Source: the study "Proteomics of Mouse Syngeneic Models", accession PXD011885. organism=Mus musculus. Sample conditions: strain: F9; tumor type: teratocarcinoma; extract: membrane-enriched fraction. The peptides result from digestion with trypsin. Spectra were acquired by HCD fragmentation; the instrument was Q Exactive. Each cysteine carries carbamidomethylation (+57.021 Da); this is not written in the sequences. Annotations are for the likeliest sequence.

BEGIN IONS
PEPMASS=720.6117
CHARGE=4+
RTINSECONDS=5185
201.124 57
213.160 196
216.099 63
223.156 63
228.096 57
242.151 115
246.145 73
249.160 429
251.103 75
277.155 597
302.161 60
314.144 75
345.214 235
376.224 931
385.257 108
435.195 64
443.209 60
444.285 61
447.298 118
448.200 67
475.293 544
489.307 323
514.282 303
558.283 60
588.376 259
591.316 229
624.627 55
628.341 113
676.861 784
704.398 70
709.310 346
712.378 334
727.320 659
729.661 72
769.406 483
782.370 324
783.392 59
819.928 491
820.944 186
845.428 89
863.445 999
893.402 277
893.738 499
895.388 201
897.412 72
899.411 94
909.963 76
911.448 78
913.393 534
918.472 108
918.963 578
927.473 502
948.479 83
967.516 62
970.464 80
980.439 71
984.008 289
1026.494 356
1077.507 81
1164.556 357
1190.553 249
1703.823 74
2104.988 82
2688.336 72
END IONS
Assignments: y15^2 863.45, y11^2 676.86, b6 727.32, y16-NH3^2 918.96, b7 913.39, y16^2 927.47, y14^2 819.93, y13^2 769.41, b8 1026.49, b6-H2O 709.31, y12^2 712.38, y8^2 514.28, y17^2 984.01, b7-H2O 895.39, internal IQ 242.15, y10^2 628.34, y3 385.26, y16-H2O^2 918.47, b7-H2O^2 448.20, a2 223.16, internal TN 216.10
Best match: HLCTNTWIQSTNAPIDVEEERPIR, 0.90
PTMs: only the fixed ones | Precursor error: +5.0 ppm | Share of listed intensity explained: 49% | Cleavages seen: 11 of 23 | Taxon: Mus musculus | Order not shown by the fragments: H1-T6, I15-D16, V17-R21, P22-R24